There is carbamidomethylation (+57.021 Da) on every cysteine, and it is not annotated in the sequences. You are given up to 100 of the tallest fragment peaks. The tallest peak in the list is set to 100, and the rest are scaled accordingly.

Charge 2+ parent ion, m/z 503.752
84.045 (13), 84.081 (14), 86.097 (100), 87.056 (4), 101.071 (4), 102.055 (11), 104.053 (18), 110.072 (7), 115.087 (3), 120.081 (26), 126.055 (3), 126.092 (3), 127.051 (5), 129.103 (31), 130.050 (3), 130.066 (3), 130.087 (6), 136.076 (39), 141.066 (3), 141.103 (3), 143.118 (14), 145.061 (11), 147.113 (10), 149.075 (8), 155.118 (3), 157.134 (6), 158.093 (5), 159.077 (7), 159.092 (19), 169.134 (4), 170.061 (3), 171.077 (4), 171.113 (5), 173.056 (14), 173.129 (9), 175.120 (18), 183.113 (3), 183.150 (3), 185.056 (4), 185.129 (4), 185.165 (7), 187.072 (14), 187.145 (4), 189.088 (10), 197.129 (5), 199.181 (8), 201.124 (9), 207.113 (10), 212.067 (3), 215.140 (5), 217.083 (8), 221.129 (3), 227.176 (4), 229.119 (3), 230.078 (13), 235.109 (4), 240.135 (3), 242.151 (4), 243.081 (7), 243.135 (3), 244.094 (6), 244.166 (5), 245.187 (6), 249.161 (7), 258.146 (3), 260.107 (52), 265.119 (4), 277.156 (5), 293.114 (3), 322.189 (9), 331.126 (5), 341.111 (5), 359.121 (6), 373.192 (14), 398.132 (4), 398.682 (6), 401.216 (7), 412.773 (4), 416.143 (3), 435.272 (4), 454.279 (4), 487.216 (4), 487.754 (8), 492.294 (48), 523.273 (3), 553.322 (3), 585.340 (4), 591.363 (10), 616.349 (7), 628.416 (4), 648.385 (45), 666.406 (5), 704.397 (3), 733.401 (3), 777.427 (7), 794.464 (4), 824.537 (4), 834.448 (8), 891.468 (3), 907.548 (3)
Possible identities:
  N(+0.98)GGEGVGLFR 99%
Calculated monoisotopic mass: 1005.4880 Da
Bonds covered: 9 of 9
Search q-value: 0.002
Precursor neutral mass: 1005.489 Da
Order not fixed by the main ion series: none
Ion assignments: y1 = 175.12 | y2 = 322.19 | y3 = 435.27 | y4 = 492.29 | y5 = 591.36 | y6 = 648.39 | y7 = 777.43 | y8 = 834.45 | y9 = 891.47 | b2 = 173.06 | b3 = 230.08 | b4 = 359.12 | b5 = 416.14 | y1-17 = 158.09 | b3-18 = 212.07 | b4-18 = 341.11 | b5-18 = 398.13 | a2 = 145.06 | a4 = 331.13 | int. GGE = 244.09 | imm E-18 = 84.05 | imm L/I = 86.10 | imm E = 102.06 | imm F = 120.08

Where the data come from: Recorded for this sample: organism: mouse cecal microbiota; treatment: 100% U-13C glucose labelling; medium: deoxygenated M9 medium with 0.3 g/L sodium thioglycolate; setting: anaerobic incubation. Digestion of the proteins employed trypsin. Fragmentation by HCD; spectra measured on Orbitrap Fusion Lumos.